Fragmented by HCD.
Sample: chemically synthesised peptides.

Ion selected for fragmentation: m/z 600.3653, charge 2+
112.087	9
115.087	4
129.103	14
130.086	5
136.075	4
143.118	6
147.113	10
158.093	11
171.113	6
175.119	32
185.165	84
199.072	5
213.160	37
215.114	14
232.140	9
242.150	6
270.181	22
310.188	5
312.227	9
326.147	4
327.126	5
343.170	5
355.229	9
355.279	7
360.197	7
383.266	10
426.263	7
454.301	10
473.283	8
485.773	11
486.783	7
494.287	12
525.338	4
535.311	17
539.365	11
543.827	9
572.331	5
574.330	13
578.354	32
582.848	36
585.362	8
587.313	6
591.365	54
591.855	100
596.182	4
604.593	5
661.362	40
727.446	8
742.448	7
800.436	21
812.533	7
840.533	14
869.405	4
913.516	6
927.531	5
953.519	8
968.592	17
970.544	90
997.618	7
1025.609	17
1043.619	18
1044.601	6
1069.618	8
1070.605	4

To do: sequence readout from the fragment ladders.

Precursor neutral mass is 1198.716 Da (m/z 600.3653, charge state 2+).

y series, read from the C-terminus, beginning at water plus a proton (19.018):
y1 175.119: +156.101 = R
y2 232.140: +57.021 = G
y3 360.197: +128.057 = Q
y4 473.283: +113.086 = L/I
y5 574.330: +101.047 = T
y6 661.362: +87.032 = S
Gap from the last y ion to MH+: 538.36 = a gap, left open

b-ion series, N-terminus onward, starting at 1.007 (a proton):
b2 213.160: +212.153 = a mass that would fit L/I + V
b3 270.181: +57.021 = G
b4 383.266: +113.085 = L/I
b5 539.365: +156.099 = R
b7 727.446: +188.081 = a mass that would fit G + M, or S + T
b8 840.533: +113.087 = L/I
b9 968.592: +128.059 = Q
b10 1025.609: +57.017 = G
Step from the last b ion to MH+ less water: 156.10 = R

Putting the steps together: (212.153 Da)GLRSTLQGR. This is not a full sequence. Read L as L or I.

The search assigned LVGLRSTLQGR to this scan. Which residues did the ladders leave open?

212.153 Da is LV, whose residues add up to 212.152.
Whole peptide: calculated 1198.715 Da, measured 1198.716.

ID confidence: 99%
Ions assigned: y1 (175.119) | y2 (232.140) | y3 (360.197) | y4 (473.283) | y5 (574.330) | y6 (661.362) | y9(2+) (494.287) | y10(2+) (543.827) | b2 (213.160) | b3 (270.181) | b4 (383.266) | b5 (539.365) | b7 (727.446) | b8 (840.533) | b9 (968.592) | b10 (1025.609) | y1-NH3 (158.093) | y2-NH3 (215.114) | y3-NH3 (343.170) | y7-NH3 (800.436) | y8-NH3 (913.516) | y9-NH3 (970.544) | y9-NH3(2+) (485.773) | y10-NH3 (1069.618) | y10-NH3(2+) (535.311) | a2 (185.165) | a8 (812.533) | a10 (997.618) | precursor-H2O(2+) (591.365) | precursor-NH3(2+) (591.855) | internal-GL-CO (143.118) | internal-GL (171.113) | internal-LQ (242.150) | R-NH3 immonium (112.087)